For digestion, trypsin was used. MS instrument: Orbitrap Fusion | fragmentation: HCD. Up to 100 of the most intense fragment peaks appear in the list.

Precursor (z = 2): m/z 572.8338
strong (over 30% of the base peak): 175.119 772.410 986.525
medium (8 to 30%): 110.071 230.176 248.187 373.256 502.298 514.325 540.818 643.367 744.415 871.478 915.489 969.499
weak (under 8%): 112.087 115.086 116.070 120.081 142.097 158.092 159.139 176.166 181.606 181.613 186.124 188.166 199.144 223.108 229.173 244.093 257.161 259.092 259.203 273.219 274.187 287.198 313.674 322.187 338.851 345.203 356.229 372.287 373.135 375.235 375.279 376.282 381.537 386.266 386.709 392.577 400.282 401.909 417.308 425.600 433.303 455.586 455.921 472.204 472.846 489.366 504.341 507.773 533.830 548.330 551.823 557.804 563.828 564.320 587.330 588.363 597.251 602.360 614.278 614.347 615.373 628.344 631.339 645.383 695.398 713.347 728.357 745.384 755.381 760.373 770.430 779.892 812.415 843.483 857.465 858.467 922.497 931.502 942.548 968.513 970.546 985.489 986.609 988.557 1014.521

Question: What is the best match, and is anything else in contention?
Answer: (+229.16)-GINEEVVR, 99%

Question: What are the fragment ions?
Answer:
- 112.087: immonium R-NH3
- 158.092: y(1)-NH3
- 175.119: y(1)
- 257.161: y(2)-NH3
- 274.187: y(2)
- 356.229: y(3)-NH3
- 372.287: a(2)
- 373.135: int. NEE
- 373.256: y(3)
- 400.282: b(2)
- 472.204: int. NEEV
- 502.298: y(4)
- 514.325: b(3)
- 563.828: prec-H2O^2
- 564.320: prec-NH3^2
- 631.339: y(5)
- 643.367: b(4)
- 728.357: y(6)-NH3
- 745.384: y(6)
- 755.381: b(5)-NH3
- 772.410: b(5)
- 843.483: a(6)
- 858.467: y(7)
- 871.478: b(6)
- 942.548: a(7)
- 970.546: b(7)

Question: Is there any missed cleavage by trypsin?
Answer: Missed sites: 0.

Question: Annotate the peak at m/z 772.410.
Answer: m/z 772.410, ion b(5), the first 5 residues (GINEE), charge 1+.